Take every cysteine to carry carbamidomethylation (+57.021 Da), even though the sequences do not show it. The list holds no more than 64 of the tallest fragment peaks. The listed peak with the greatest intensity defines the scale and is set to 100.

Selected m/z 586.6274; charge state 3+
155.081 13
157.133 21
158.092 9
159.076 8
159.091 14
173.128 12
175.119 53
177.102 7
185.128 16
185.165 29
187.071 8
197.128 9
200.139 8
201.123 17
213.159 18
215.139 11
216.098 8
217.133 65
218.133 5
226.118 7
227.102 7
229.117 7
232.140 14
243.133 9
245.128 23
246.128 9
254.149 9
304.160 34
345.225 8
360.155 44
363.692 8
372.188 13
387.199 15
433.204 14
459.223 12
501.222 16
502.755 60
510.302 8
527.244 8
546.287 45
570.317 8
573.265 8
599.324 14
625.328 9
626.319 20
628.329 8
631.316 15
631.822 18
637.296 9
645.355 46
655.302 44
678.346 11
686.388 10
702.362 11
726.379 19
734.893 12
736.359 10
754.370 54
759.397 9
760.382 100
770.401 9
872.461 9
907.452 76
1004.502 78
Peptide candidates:
* GAKDEPGVPFDVLEER (firm, 99%)
Elemental formula: C77H120N20O27
Monoisotopic mass: 1756.8632 Da
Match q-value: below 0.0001
From protein: Leucine-responsive regulatory protein, putative (SPO0904, Q5LUZ8)
Taxon: Ruegeria pomeroyi
Order taken from the database: G1-D4, E5-G7
Annotation: int(PG) (155.081); y1-NH3 (158.092); y1 (175.119); int(VL-CO) (185.165); int(VP) (197.128); int(AK) (200.139); int(VL) (213.159); int(LE-CO) (215.139); int(PF-CO) (217.133); int(EP) (227.102); int(LE) (243.133); int(PF) (245.128); int(PGV) (254.149); y2 (304.160); int(PFD) (360.155); b4 (372.188); y3 (433.204); int(VPFD) (459.223); y8 2+ (502.755); y4 (546.287); y5-NH3 (628.329); b7-H2O (637.296); y5 (645.355); b7 (655.302); a8 (726.379); b8-H2O (736.359); b8 (754.370); y6 (760.382); y7 (907.452); y8 (1004.502)

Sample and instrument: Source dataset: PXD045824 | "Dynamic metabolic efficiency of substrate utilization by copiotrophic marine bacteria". Species listed for the study: Alteromonas macleodii and Ruegeria pomeroyi DSS-3. Recorded for this sample: strain: DSS-3; material: cells; medium: acetate. Digestion was done with trypsin. Spectra from Orbitrap Fusion.